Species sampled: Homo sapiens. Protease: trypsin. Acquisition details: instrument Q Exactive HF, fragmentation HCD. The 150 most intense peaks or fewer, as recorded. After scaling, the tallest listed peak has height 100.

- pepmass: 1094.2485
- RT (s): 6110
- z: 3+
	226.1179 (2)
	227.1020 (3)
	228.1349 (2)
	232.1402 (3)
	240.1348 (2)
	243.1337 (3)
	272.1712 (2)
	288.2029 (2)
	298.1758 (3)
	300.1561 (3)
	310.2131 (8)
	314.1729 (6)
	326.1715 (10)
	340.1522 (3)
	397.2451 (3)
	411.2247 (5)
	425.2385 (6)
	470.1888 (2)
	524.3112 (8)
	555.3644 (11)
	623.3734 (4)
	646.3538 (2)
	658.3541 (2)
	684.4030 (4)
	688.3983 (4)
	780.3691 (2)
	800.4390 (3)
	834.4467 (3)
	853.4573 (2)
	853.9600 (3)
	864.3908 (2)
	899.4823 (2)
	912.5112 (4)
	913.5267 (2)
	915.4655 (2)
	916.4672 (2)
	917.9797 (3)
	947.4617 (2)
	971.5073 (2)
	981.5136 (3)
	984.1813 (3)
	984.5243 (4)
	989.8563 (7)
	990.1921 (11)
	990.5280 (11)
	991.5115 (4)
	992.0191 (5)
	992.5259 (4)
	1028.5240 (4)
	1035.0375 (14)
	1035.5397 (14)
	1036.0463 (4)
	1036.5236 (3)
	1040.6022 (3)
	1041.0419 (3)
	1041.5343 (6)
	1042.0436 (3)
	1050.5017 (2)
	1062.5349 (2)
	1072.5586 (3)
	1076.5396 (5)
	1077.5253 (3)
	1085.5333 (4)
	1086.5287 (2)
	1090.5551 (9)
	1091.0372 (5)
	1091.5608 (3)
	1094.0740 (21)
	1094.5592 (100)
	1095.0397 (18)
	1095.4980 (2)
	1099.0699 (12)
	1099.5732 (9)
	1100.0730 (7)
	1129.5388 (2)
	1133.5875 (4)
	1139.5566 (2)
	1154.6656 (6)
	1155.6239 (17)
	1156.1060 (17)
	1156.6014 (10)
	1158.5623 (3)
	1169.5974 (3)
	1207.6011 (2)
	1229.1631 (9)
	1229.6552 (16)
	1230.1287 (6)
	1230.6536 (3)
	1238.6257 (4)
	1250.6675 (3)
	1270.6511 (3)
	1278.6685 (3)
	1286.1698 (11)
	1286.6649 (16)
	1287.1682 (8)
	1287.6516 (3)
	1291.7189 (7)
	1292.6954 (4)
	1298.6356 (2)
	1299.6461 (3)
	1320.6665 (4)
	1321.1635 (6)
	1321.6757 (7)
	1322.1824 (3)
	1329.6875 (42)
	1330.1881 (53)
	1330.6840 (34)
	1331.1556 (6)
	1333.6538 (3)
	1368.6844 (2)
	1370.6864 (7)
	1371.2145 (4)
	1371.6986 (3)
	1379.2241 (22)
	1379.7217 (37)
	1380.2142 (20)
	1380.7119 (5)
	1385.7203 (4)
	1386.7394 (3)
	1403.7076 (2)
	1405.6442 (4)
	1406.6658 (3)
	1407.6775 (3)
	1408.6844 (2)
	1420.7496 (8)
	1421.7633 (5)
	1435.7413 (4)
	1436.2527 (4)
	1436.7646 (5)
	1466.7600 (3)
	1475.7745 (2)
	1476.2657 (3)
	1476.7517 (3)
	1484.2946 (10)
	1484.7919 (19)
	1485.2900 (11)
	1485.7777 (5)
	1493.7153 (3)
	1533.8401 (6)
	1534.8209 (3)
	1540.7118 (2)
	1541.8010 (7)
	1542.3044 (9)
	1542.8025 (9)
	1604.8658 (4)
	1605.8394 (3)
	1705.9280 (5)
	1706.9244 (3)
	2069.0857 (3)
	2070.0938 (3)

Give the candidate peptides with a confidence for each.
VVDPIVSNFLQSFETAIEHNKEVEPLLGR
Probability: 0.99
Lower-ranked matches: none

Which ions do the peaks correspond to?
227.1020 [internal-EP] | 232.1402 [y2] | 243.1337 [internal-IE] | 310.2131 [internal-PIV] | 314.1729 [b3] | 326.1715 [internal-DPI] | 397.2451 [internal-PIVS] | 411.2247 [b4] | 425.2385 [internal-VDPI] | 524.3112 [b5] | 555.3644 [y5] | 623.3734 [b6] | 646.3538 [y11 2+] | 658.3541 [internal-PIVSNF] | 684.4030 [y6] | 853.4573 [y15 2+] | 853.9600 [y15 2+ isotope] | 912.5112 [y8] | 917.9797 [y16 2+] | 971.5073 [b9] | 989.8563 [y26 3+] | 990.1921 [y26 3+ isotope] | 990.5280 [y26 3+ 2nd isotope] | 991.5115 [y17 2+] | 992.0191 [y17 2+ isotope] | 992.5259 [y17 2+ 2nd isotope] | 1035.0375 [y18 2+] | 1035.5397 [y18 2+ isotope] | 1036.0463 [y18 2+ 2nd isotope] | 1040.6022 [y9] | 1090.5551 [y19-NH3 2+] | 1099.0699 [y19 2+] | 1099.5732 [y19 2+ isotope] | 1100.0730 [y19 2+ 2nd isotope] | 1154.6656 [y10] | 1155.6239 [y20 2+] | 1229.1631 [y21 2+] | 1229.6552 [y21 2+ isotope] | 1286.1698 [y22 2+] | 1286.6649 [y22 2+ isotope] | 1287.1682 [y22 2+ 2nd isotope] | 1291.7189 [y11] | 1320.6665 [y23-H2O 2+] | 1321.1635 [y23-H2O 2+ isotope] | 1321.6757 [y23-H2O 2+ 2nd isotope] | 1322.1824 [y23-H2O 2+ 3rd isotope] | 1329.6875 [y23 2+] | 1330.1881 [y23 2+ isotope] | 1330.6840 [y23 2+ 2nd isotope] | 1370.6864 [y24-NH3 2+] | 1379.2241 [y24 2+] | 1379.7217 [y24 2+ isotope] | 1380.2142 [y24 2+ 2nd isotope] | 1380.7119 [y24 2+ 3rd isotope] | 1403.7076 [y12-NH3] | 1420.7496 [y12] | 1421.7633 [y12 isotope] | 1435.7413 [y25 2+] | 1436.2527 [y25 2+ isotope] | 1436.7646 [y25 2+ 2nd isotope] | 1475.7745 [y26-NH3 2+] | 1476.2657 [y26-NH3 2+ isotope] | 1484.2946 [y26 2+] | 1484.7919 [y26 2+ isotope] | 1485.2900 [y26 2+ 2nd isotope] | 1533.8401 [y13] | 1541.8010 [y27 2+] | 1542.3044 [y27 2+ isotope] | 1542.8025 [y27 2+ 2nd isotope] | 1604.8658 [y14] | 1705.9280 [y15] | 1706.9244 [y15 isotope] | 2069.0857 [y18] | 2070.0938 [y18 isotope]